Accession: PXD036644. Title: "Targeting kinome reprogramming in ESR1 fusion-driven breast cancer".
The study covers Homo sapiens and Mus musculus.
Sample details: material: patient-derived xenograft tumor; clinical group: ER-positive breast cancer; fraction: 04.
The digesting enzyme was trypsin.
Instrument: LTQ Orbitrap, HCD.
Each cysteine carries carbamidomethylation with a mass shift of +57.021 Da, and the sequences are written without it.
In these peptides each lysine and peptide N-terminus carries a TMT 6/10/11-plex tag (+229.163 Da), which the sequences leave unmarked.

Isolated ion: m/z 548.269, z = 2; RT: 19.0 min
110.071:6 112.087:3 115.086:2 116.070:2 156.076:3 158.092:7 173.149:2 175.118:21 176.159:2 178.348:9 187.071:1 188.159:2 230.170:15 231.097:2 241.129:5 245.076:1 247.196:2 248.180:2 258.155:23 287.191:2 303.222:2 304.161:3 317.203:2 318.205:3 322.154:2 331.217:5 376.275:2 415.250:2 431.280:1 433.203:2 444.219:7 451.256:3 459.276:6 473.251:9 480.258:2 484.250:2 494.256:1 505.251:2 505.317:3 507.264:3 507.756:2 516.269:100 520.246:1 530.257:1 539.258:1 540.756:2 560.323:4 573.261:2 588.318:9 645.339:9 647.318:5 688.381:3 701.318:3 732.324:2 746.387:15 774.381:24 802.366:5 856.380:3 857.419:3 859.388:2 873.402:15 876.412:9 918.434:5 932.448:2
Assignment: TQEGEM(ox)R
Confidence: very strong, 99%
Theoretical neutral mass: 1094.5229 Da
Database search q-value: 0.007
Precursor neutral mass: 1094.523 Da
Order not shown by the fragments: none
Ion assignments: 516.27 = prec-CH4SO²⁺, 774.38 = b(5), 258.16 = y(2)-CH4SO, 175.12 = y(1), 230.17 = cleaved tag, 746.39 = a(5), 645.34 = b(4), 588.32 = b(3), 444.22 = y(4)-CH4SO, 158.09 = y(1)-NH3, 459.28 = b(2), 331.22 = b(1), 560.32 = a(3), 701.32 = y(6)-CH4SO, 112.09 = R-NH3 immonium, 857.42 = b(6)-CH4SO, 322.15 = y(2), 303.22 = a(1), 573.26 = y(5)-CH4SO, 431.28 = a(2), 539.26 = prec-H2O²⁺